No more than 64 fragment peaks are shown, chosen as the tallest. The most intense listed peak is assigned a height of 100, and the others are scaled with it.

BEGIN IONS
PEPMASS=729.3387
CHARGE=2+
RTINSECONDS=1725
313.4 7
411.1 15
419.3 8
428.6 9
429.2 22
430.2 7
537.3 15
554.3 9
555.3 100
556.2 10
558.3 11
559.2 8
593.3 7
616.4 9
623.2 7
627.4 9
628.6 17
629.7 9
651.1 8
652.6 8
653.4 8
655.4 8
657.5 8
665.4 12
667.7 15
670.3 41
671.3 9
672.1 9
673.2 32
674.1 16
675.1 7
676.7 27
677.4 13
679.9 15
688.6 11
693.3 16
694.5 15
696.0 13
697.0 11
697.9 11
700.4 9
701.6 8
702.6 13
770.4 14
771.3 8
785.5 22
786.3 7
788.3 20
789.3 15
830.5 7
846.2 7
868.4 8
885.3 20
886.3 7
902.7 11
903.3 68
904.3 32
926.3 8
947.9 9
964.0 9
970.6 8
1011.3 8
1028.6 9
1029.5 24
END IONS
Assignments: 419.3 is y3 +SFR[+10.0083]; 555.3 is y4 +K[+8.0142]; 670.3 is y5 +D; 785.5 is y6 +D; 1029.5 is y8 +ED; 429.2 is b3 +R[+10.0083]FD; 558.3 is b4 +E; 673.2 is b5 +D; 788.3 is b6 +D; 903.3 is b7 +D; 537.3 is y4-H2O; 411.1 is b3-H2O; 885.3 is b7-H2O; 430.2 is b3+i; 556.2 is y4+i; 671.3 is y5+i; 674.1 is b5+i; 786.3 is y6+i; 904.3 is b7+i
Candidate sequences:
  R[+10.0083]FDEDDDK[+8.0142]SFR[+10.0083] [near certain, 99%]
Modified residues: a heavy SILAC label on R1, a heavy SILAC label on K8 and a heavy SILAC label on R11
Backbone bonds with an ion: 6 of 10
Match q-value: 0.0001
Species: Homo sapiens
Neutral mass: 1456.663 Da
Stretches of unproven order: R1-D3, S9-R11

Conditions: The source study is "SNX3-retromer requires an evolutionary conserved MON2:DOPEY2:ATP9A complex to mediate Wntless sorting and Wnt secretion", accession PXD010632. Sample: Homo sapiens. The sample: strain: RPE-1; material: cell lysate; extract: GFP nanotrap immunoprecipitation; silac channels: GFP (light), GFP-SNX3 (medium), GFP-SNX12 (heavy). The enzyme used for digestion was trypsin. Instrument used: LTQ Orbitrap Velos. Fragmentation used: CID. MS2 resolution: low (0.5 m/z tolerance).